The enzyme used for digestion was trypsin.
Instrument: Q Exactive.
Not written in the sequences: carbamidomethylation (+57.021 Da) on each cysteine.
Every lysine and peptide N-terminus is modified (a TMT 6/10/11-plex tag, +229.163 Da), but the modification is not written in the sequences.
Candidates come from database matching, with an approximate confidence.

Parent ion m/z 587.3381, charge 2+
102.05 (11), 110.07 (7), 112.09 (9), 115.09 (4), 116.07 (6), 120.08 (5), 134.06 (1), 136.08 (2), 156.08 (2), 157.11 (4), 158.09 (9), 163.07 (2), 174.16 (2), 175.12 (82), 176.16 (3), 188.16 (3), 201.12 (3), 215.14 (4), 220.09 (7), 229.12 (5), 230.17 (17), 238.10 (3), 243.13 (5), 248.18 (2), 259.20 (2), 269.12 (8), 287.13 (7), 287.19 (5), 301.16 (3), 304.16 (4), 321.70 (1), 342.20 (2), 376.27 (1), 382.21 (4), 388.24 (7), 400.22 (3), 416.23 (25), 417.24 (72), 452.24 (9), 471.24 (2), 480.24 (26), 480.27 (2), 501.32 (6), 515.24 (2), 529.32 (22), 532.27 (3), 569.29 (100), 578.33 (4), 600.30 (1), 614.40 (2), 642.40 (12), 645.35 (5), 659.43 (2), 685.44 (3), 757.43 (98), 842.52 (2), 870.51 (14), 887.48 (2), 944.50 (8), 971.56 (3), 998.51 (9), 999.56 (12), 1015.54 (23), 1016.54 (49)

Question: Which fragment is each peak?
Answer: 175.12: y1 +R, 304.16: y2 +E, 417.24: y3 +L, 532.27: y4 +D, 645.35: y5 +L, 887.48: y7 +EI, 287.19: b1 +G, 416.23: b2 +E, 529.32: b3 +I, 642.40: b4 +L, 757.43: b5 +D, 870.51: b6 +L, 999.56: b7 +E, 157.11: y1-H2O, 158.09: y1-NH3, 287.13: y2-NH3, 400.22: y3-NH3, 515.24: y4-NH3, 259.20: a1, 388.24: a2, 501.32: a3, 614.40: a4, 842.52: a6, 971.56: a7, 578.33: p-H2O^2, 201.12: int. LD-CO, 215.14: int. EI-CO, 229.12: int. LD, 243.13: int. EI, 342.20: int. ILD, 471.24: int. EILD, 102.05: immonium E, 112.09: immonium R-NH3, 230.17: tag ion

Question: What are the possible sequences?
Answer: GEILDLER (very strong)

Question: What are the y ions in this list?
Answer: y1, y2, y3, y4, y5 and y7.

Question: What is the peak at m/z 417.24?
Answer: m/z 417.24 represents y3, namely the last 3 residues (LER), charge 1+.

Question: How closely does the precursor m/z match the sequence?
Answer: The mass error is +1.1 ppm, as the calculated m/z is 587.3375.